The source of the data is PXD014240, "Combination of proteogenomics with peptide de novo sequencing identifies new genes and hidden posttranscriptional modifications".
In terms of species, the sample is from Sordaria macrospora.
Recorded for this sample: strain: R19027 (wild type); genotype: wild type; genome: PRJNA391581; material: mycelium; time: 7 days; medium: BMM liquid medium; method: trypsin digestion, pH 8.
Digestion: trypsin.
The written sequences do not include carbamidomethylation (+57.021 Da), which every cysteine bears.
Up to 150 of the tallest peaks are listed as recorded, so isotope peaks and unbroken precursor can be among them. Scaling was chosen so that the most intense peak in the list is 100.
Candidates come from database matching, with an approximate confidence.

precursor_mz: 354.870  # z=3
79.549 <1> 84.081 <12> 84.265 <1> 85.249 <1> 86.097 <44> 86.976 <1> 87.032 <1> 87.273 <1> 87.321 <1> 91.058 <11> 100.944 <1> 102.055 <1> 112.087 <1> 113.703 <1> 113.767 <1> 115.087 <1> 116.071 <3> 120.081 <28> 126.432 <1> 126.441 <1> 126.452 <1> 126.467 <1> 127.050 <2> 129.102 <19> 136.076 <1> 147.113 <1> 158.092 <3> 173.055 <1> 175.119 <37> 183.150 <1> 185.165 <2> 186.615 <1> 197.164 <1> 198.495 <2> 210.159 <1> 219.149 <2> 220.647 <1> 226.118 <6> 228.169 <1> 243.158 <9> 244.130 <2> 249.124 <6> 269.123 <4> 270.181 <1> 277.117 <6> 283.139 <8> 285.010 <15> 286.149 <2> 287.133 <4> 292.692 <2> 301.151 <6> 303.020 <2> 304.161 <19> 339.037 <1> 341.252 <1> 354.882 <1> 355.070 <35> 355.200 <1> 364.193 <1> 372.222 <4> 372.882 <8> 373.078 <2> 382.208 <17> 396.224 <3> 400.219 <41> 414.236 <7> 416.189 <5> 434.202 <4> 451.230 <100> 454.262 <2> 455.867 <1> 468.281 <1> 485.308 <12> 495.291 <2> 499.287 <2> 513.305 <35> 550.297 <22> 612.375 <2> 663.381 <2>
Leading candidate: GDKVIVFER (very high)
Explained intensity: 72%; Cleavages seen: 7 of 8; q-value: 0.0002; From protein: 1,4-alpha-glucan-branching enzyme (SMACR_04163, A0A8S8ZS78); Location: 613-621; Measured neutral mass: 1061.588 Da
Assignments: 79.549 y1-NH3++, 84.081 Imm-K-NH3, 86.097 Imm-L/I, 102.055 Imm-E, 112.087 Imm-R-NH3, 120.081 Imm-F, 158.092 y1-NH3, 173.055 b2, 175.119 y1, 226.118 y3++, 228.169 int KV, 244.130 int DK, 249.124 int FE-CO, 277.117 int FE, 283.139 b3-H2O, 286.149 y2-H2O, 287.133 y2-NH3, 301.151 b3, 304.161 y2, 341.252 int KVI, 372.222 a4, 382.208 b4-H2O, 400.219 b4, 434.202 y3-NH3, 451.230 y3, 485.308 a5, 495.291 b5-H2O, 513.305 b5, 550.297 y4, 612.375 b6, 663.381 y5